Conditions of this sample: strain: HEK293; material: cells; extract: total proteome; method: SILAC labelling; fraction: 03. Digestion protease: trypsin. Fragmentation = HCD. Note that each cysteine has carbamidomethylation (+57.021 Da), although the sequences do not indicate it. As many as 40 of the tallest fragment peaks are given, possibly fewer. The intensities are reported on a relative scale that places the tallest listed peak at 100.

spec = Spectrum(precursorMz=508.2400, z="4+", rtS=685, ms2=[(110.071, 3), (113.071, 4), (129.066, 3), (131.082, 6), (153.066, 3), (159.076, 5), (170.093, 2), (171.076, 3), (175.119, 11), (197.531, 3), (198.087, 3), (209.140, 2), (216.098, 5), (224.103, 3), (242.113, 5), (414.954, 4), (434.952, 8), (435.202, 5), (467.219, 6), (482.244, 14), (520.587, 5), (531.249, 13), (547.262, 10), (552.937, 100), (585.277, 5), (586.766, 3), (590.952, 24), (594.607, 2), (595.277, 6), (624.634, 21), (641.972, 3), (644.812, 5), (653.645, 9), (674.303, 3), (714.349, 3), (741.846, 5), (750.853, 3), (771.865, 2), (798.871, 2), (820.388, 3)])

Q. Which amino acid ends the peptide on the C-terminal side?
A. That is arginine (R).

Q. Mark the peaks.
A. {"175.12": "y1 +R", "467.22": "y8^2+", "531.25": "y10^2+ +GA", "595.28": "y11^2+ +Q", "644.81": "y12^2+ +V", "482.24": "y13^3+ +R", "520.59": "y14^3+ +D", "552.94": "y15^3+ +P", "590.95": "y16^3+ +N", "624.63": "y17^3+ +T", "653.65": "y18^3+ +S", "159.08": "b2 +AS", "674.30": "y5-NH3", "586.77": "y11-NH3^2+", "714.35": "y13-NH3^2+", "771.87": "y14-NH3^2+", "820.39": "y15-NH3^2+", "242.11": "b3-H2O", "131.08": "a2", "129.07": "int(GA)", "198.09": "int(TN-H2O)", "216.10": "int(TN)"}

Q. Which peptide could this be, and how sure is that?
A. {"ASTNPDRVQGAGGQNMRDR": "fairly confident"}

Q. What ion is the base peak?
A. Identity of m/z 552.937: y15^3+ - the last 15 residues (PDRVQGAGGQNMRDR), charge 3+.

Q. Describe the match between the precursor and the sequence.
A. Theoretical m/z = 508.2450, thus error = -9.8 ppm.

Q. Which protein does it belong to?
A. Nucleolar GTP-binding protein 2 (GNL2, Q13823), residues 17 to 35.

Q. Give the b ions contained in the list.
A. b2.